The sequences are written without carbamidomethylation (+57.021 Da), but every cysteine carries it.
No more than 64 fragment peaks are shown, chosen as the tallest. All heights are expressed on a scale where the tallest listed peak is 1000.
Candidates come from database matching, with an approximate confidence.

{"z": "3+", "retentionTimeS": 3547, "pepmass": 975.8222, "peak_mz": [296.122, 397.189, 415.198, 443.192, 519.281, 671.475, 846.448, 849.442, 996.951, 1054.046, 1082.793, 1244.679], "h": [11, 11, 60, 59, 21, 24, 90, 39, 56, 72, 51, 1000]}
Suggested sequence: [-17.0265]-QPSFYDVSLVDGYNLPVSVTNKPSSTK - 0.60
Peak annotations: 1244.679 = y12, 846.448 = y16 2+, 415.198 = a4, 443.192 = b4, 519.281 = y5, 296.122 = b3

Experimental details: The digestion used trypsin. The spectra were recorded on Q Exactive.